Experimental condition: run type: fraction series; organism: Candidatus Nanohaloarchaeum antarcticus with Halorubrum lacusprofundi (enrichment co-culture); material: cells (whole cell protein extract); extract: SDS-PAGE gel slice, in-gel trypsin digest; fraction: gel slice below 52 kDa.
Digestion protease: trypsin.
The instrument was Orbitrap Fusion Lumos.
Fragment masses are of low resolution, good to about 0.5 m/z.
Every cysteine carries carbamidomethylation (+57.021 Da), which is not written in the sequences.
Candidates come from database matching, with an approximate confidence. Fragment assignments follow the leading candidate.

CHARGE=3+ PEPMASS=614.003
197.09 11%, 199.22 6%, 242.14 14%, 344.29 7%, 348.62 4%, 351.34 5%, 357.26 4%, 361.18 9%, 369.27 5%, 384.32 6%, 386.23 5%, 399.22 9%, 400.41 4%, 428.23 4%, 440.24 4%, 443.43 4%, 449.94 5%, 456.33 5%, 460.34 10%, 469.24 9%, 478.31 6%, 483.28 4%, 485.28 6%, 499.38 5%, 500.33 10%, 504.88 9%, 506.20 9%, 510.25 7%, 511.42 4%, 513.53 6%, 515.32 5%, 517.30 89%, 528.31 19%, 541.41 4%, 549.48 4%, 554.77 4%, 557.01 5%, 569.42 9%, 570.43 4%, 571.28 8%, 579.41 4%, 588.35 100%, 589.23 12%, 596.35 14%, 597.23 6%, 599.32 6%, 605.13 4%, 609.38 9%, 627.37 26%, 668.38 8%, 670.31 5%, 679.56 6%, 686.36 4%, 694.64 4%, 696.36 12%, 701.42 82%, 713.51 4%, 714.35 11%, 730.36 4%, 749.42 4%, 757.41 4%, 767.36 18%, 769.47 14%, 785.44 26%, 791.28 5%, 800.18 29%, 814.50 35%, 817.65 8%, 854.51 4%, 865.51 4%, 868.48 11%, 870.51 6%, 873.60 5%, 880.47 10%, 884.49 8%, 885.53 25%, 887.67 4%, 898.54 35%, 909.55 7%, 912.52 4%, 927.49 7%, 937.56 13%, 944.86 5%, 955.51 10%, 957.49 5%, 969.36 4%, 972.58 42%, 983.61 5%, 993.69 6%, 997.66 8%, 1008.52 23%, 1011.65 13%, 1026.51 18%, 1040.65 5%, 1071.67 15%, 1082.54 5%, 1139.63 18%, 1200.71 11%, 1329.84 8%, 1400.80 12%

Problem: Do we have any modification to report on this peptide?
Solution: No modification to report.

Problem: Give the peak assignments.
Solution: 361.18 (y2); 460.34 (y3); 517.30 (y4); 588.35 (y5); 701.42 (y6); 814.50 (y7); 885.53 (y8); 972.58 (y9); 1071.67 (y10); 1200.71 (y11); 1329.84 (y12); 1400.80 (y13); 800.18 (y15++); 242.14 (b3); 440.24 (b5); 769.47 (b8); 868.48 (b9); 955.51 (b10); 1026.51 (b11); 1139.63 (b12); 500.33 (y4-NH3); 571.28 (y5-NH3); 469.24 (b10-H2O++); 1008.52 (b11-H2O); 504.88 (b11-H2O++); 483.28 (a6); 589.23 (y5 13C)

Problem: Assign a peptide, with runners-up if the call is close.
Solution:
1. AAVPTAEEVSALLAGVWR | 0.99

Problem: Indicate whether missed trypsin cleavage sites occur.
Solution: Missed cleavages: none.